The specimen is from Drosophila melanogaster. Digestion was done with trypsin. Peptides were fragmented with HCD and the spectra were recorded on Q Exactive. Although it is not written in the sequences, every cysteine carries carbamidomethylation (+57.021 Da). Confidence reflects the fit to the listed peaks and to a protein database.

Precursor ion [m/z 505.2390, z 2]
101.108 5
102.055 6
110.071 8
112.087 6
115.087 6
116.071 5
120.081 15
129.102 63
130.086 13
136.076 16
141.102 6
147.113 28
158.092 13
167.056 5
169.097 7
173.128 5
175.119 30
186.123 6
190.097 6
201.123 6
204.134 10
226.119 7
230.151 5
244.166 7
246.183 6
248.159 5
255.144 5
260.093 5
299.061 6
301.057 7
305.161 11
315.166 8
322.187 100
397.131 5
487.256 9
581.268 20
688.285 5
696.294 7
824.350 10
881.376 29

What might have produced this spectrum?
KGGADSGDFR (prob. 99%)

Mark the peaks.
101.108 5 a1
102.055 6 ?
110.071 8 ?
112.087 6 immonium R-NH3
115.087 6 ?
116.071 5 ?
120.081 15 immonium F
129.102 63 ?
130.086 13 ?
136.076 16 ?
141.102 6 ?
147.113 28 ?
158.092 13 y1-NH3
167.056 5 ?
169.097 7 b2-NH3
173.128 5 ?
175.119 30 y1
186.123 6 b2
190.097 6 ?
201.123 6 ?
204.134 10 ?
226.119 7 b3-NH3
230.151 5 ?
244.166 7 ?
246.183 6 ?
248.159 5 ?
255.144 5 ?
260.093 5 ?
299.061 6 ?
301.057 7 ?
305.161 11 y2-NH3
315.166 8 ?
322.187 100 y2
397.131 5 ?
487.256 9 ?
581.268 20 y5
688.285 5 b8
696.294 7 y6
824.350 10 y8
881.376 29 y9

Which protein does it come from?
DnaJ-like-2, isoform A (Droj2, Q9VFV9), residues 74 to 83.

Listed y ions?
y1, y2, y5, y6, y8 and y9.

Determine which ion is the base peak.
At m/z 322.187 the ion is y2, which denotes the last 2 residues (FR), charge 1+.